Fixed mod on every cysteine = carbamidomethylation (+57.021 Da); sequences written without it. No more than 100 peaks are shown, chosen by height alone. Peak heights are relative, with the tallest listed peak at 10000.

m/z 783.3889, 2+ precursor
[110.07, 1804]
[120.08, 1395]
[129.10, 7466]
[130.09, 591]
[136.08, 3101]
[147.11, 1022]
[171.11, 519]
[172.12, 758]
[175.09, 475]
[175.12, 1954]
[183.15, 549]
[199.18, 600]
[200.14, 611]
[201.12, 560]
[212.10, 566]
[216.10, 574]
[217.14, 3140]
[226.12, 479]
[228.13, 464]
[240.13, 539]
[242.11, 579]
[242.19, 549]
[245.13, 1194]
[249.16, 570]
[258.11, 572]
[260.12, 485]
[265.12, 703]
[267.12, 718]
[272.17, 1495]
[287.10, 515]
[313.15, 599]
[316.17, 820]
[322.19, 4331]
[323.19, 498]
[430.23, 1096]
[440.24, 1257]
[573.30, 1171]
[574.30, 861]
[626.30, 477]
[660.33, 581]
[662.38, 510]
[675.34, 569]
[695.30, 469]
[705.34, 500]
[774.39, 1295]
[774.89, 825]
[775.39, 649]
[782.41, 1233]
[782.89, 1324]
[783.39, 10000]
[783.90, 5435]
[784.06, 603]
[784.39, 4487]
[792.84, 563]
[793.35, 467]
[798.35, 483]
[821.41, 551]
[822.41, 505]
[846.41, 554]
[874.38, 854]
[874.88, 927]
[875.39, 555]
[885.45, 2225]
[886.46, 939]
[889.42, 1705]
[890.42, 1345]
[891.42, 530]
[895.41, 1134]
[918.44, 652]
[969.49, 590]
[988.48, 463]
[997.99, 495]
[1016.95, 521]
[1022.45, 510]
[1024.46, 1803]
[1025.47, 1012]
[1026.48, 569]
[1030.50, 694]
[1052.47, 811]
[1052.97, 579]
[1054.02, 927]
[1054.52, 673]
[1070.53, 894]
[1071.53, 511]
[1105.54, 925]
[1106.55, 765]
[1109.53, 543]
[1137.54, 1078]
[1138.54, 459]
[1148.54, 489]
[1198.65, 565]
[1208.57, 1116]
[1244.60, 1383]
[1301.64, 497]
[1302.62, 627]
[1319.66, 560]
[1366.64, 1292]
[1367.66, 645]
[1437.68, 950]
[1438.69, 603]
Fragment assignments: parent^2 783.39, parent^2 13C 783.90, parent^2 13C2 784.39, y2 322.19, y1 175.12, y8 1024.46, imm F 120.08, b12 1244.60, parent-H2O^2 774.39, y12 1366.64, y7 895.41, y10 1208.57, y9 1137.54, y13 1437.68, parent-H2O^2 13C 774.89, parent-H2O^2 13C2 775.39, b2 200.14, y13 13C 1438.69, b3-NH3 240.13, y2 13C 323.19, y5 695.30, y9 13C 1138.54
Likeliest peptide: KAGTAIESIEEDFR
Chance of being right: 0.90
Calculated mass: 1564.7733 Da
Error: -6.4 ppm
Intensity explained: 38%
Bonds covered: 9 of 13
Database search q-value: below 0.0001
Neutral mass: 1564.763 Da
Residues the ladder does not order: G3-T4, S8-I9, E10-D12

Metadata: Species: Nasonia vitripennis. The peptides result from digestion with trypsin. Acquired on Q Exactive HF.